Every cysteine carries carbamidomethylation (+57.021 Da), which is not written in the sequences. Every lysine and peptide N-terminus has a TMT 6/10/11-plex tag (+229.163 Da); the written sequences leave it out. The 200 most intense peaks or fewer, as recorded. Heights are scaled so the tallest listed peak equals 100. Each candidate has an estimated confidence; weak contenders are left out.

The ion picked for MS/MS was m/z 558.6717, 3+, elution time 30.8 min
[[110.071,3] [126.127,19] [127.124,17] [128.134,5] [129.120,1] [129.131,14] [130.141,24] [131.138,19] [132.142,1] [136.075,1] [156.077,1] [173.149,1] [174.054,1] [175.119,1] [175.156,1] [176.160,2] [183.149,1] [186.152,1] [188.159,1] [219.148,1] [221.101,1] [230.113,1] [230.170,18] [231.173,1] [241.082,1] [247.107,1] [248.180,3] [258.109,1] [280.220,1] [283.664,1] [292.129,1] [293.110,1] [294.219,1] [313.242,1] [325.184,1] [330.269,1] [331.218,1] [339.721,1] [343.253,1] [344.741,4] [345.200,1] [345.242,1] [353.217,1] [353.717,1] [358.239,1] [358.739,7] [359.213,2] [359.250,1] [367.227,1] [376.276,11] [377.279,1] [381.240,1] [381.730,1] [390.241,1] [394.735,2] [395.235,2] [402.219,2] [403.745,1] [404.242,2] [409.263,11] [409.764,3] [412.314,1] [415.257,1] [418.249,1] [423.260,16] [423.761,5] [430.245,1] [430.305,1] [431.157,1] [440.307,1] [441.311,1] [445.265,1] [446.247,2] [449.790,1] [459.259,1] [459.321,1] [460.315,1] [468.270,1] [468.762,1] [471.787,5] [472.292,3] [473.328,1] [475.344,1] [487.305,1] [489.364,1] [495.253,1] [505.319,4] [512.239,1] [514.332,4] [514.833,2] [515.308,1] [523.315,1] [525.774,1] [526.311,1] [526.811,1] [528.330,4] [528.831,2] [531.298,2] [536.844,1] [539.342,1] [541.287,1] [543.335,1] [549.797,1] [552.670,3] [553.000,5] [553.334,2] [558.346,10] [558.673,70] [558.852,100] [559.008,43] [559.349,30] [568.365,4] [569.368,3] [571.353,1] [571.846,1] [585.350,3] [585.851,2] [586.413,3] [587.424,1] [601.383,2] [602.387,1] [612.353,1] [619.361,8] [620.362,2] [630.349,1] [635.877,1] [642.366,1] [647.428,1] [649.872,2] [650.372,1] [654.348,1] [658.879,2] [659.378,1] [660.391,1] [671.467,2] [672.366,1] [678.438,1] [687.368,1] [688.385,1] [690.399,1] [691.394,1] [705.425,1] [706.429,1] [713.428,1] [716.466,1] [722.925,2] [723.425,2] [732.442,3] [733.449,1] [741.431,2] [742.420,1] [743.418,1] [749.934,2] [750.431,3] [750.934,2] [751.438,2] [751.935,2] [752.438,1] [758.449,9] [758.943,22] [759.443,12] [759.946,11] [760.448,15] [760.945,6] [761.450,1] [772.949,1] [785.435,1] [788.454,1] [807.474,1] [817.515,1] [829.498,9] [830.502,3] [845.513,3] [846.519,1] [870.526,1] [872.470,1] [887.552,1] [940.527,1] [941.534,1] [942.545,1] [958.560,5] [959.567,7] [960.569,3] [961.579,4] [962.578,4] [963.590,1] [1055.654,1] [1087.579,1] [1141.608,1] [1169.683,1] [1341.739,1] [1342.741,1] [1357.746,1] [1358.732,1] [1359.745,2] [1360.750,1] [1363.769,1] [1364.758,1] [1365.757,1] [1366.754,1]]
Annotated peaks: reporter 126.127, reporter 127.124, reporter 128.134, reporter 129.131, reporter 130.141, reporter 131.138, reporter iso1 132.142, tag ion 230.170, tag ion iso1 231.173, b1^2 294.219, b2^2 358.739, y1-17 359.250, y1 376.276, y1 iso1 377.279, y5^2 415.257, b3^2 423.260, b3^2 iso1 423.761, b4^2 471.787, b4^2 iso1 472.292, y2-18 487.305, y2 505.319, b5^2 528.330, b5^2 iso1 528.831, prec-18^3 552.670, prec-17^3 553.000, prec-17^3 iso1 553.334, prec^3 558.673, prec^3 iso1 559.008, b6^2 585.350, b6^2 iso1 585.851, b1 587.424, y3 619.361, y3 iso1 620.362, b7^2 649.872, b7^2 iso1 650.372, b2 716.466, y4 732.442, y4 iso1 733.449, a3 817.515, y5 829.498, y5 iso1 830.502, b3 845.513, b3 iso1 846.519, y6-18 940.527, y6-18 iso1 941.534, y6-18 iso2 942.545, b5 1055.654, y7 1087.579, b6 1169.683
Candidate peptides:
  KEEPLNEK 0.99
PTMs: only the fixed ones; Formula: C66[13C]12H131N14[15N]3O22; Error: -2.1 ppm; Matched intensity: 46%; Protein: Mitochondrial inner membrane m-AAA protease component AFG3L2 (Afg3l2, Q8JZQ2); Protein positions: 792-799; Precursor neutral mass: 1672.993 Da

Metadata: Species listed for the study: Homo sapiens and Mus musculus. Sample conditions: method: TMT isobaric labelling, high pH reversed-phase fractionation, nanoLC-MS/MS DDA; fraction: fraction 10. The sample was digested using trypsin. Fragmentation: HCD.